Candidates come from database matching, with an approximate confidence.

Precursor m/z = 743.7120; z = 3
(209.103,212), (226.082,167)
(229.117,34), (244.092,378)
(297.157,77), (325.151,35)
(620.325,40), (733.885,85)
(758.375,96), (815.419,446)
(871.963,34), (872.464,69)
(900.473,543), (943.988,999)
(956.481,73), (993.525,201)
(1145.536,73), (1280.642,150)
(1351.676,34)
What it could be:
- ENVSGLYQVREPVTGPGAEAR, good
Modifications: none
Calculated monoisotopic mass: 2228.1186 Da
Precursor mass error: -2.0 ppm
Bond coverage: 8 of 20
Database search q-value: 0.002
Taxon: Pseudomonas putida
Neutral mass: 2228.114 Da
Termini: one end was not made by the enzyme
Residues whose order the peaks leave open: E1-N2, L6-Y7, Q8-V9, R10-V13, T14-G15, P16-R21
Fragment ions:
- b2-H2O, 226.082
- b2, 244.092
- b3-H2O, 325.151
- y12²⁺, 620.325
- y14²⁺, 733.885
- y8, 758.375
- b15²⁺, 815.419
- y16²⁺, 871.963
- y16²⁺ M+1, 872.464
- y17²⁺, 900.473
- y18²⁺, 943.988
- y19²⁺, 993.525

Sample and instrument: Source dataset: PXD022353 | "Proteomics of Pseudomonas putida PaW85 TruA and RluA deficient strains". organism=Pseudomonas putida KT2440. Protein cleavage by trypsin. What were the spectra measured on? LTQ Orbitrap XL.